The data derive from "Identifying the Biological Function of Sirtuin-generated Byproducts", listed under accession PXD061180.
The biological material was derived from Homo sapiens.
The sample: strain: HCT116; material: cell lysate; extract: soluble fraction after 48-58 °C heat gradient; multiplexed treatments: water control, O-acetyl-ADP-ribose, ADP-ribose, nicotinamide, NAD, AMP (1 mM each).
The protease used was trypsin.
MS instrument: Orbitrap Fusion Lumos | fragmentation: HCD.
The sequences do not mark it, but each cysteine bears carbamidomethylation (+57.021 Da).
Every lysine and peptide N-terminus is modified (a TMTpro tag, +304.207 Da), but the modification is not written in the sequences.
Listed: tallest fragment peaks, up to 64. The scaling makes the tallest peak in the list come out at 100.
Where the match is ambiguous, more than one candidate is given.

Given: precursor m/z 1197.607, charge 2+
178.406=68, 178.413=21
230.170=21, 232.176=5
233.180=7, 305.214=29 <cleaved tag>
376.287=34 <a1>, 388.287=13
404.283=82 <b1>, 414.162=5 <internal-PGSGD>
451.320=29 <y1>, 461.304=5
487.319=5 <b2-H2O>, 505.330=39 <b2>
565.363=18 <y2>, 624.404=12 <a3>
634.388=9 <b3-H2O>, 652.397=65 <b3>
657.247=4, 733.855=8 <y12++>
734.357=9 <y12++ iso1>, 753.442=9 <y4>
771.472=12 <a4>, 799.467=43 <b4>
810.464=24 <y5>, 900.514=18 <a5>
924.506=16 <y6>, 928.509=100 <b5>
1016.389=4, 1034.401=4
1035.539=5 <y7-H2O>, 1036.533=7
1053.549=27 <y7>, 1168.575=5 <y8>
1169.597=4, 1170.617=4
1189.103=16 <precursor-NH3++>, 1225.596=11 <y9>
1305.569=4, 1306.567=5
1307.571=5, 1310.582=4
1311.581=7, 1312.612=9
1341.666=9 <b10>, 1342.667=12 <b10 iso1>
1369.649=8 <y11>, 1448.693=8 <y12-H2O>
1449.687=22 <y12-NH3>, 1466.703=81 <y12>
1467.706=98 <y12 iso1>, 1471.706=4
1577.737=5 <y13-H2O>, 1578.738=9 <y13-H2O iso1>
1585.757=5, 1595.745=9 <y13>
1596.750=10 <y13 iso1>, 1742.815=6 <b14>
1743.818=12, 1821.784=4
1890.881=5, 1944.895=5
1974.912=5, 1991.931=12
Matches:
1. VTFFEPGSGDENGTSNK: almost certain, 99%
Modifications: only the fixed ones
Formula: C92[13C]14H162N22[15N]4O36
Matched intensity: 78%
Bonds covered: 15 of 16
Protein: Double-stranded RNA-binding protein Staufen homolog 1 (STAU1, O95793)
Residues: 383-399
Order not fixed by the main ion series: G7-S8